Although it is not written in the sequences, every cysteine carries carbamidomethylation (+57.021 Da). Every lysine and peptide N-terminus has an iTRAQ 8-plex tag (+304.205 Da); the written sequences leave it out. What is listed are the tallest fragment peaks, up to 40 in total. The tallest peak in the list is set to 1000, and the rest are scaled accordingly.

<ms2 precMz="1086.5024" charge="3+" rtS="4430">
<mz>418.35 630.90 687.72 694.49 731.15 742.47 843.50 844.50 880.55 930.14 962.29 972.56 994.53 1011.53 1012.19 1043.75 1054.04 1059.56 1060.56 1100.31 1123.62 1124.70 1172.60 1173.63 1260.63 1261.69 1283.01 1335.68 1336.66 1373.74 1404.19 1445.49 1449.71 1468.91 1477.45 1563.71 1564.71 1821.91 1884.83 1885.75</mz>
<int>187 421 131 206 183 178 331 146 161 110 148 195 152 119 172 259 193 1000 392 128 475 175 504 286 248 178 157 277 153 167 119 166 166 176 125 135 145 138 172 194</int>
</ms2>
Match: LFEGENEHLSSM(ox)NNYLSETYQEFR
Match confidence: 0.99
Next best: none found
Modifications: oxidation on M12; Theoretical neutral mass: 3256.4926 Da; Precursor error: -2.2 ppm; Matched intensity: 89%; Bonds covered: 18 of 23; Source protein: IQ motif containing GTPase activating protein 2 (Iqgap2, A0A8I6AM38); Neutral mass: 3256.485 Da; Stretches of unproven order: F2-E3, G4-E5, S11-M12, Y20-Q21, F23-R24
Interpreted peaks:
  742.47 y5+
  843.50 y6+
  972.56 y7+
  1059.56 y8+
  1172.60 y9+
  1335.68 y10+
  1449.71 y11+
  1563.71 y12+
  1884.83 y15+
  1283.01 y21++
  418.35 b1+
  694.49 b3+
  880.55 b5+
  994.53 b6+
  1123.62 b7+
  1260.63 b8+
  630.90 b8++
  1373.74 b9+
  687.72 b9++
  731.15 b10++
  962.29 b14++
  1043.75 b15++
  1100.31 b16++
  1404.19 b21++
  1468.91 b22++
  844.50 y6+ 13C
  1060.56 y8+ 13C
  1124.70 b7+ 13C
  1173.63 y9+ 13C
  1261.69 b8+ 13C
  1336.66 y10+ 13C
  1564.71 y12+ 13C
  1885.75 y15+ 13C

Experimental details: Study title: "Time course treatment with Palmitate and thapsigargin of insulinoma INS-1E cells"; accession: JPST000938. The analysed material came from Rattus rattus. Rat INS-1E insulinoma cells were treated with palmitate or thapsigargin over a time course (0, 4, 16, 24 h) in biological duplicate, each set labelled with iTRAQ 8-plex. The study maps the beta-cell proteome response to lipotoxicity and ER stress. Cleavage enzyme: trypsin. The peptide ions were fragmented by CID; the mass spectrometer was LTQ Orbitrap Velos. MS2 resolution: low (0.5 m/z tolerance).